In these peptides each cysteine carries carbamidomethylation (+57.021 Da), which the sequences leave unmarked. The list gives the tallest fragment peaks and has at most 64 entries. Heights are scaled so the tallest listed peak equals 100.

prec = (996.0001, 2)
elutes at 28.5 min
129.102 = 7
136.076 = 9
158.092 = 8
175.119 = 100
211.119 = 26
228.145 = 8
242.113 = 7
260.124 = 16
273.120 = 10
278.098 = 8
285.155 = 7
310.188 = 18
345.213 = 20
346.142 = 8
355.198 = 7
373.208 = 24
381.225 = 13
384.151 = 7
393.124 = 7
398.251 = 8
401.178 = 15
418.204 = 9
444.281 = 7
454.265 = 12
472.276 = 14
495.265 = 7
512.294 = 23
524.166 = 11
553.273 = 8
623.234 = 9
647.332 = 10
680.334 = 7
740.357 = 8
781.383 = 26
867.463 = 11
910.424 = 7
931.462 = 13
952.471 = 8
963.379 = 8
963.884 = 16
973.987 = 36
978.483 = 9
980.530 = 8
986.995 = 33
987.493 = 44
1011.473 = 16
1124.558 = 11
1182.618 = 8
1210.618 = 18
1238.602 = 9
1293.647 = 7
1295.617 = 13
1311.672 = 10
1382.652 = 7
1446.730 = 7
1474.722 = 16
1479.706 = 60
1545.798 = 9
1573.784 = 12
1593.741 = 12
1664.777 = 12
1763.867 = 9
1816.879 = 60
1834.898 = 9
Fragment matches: {"136.076": "Y immonium", "158.092": "y1-NH3", "175.119": "y1", "211.119": "b2-NH3", "228.145": "b2", "242.113": "PSG internal", "273.120": "y2-NH3", "285.155": "VAN internal", "310.188": "b3-NH3", "381.225": "b4-NH3", "398.251": "b4", "401.178": "y3-NH3", "418.204": "y3", "495.265": "b5-NH3", "512.294": "b5", "647.332": "b13-H2O 2+", "680.334": "y5", "740.357": "y13 2+", "781.383": "y6", "910.424": "y7", "980.530": "b10", "986.995": "precursor-H2O 2+", "987.493": "precursor-NH3 2+", "1011.473": "y8", "1124.558": "y9", "1182.618": "a12", "1210.618": "b12", "1238.602": "y10", "1293.647": "b13-H2O", "1295.617": "y11", "1311.672": "b13", "1382.652": "y12", "1446.730": "a14", "1474.722": "b14", "1479.706": "y13", "1545.798": "a15", "1573.784": "b15", "1593.741": "y14", "1664.777": "y15", "1763.867": "y16", "1816.879": "b17"}
First choice: ARVANPSGNLTETYVQDR
Certainty: 99%
PTMs: none
Chemical formula: C83H135N27O30
Monoisotopic mass: 1989.9868 Da
Mass error: -0.6 ppm
Protein match: Filamin-A (FLNA, P21333)
Position in protein: 1295-1312

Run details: Organism of origin: Homo sapiens. Recorded for this sample: clinical group: histologically normal; time: adult; material: natural killer cells; extract: basic reversed-phase peptide fractionation; method: basic reversed-phase fractionation, LTQ Orbitrap Elite; fraction: 22. Digested with trypsin. Ions fragmented via HCD.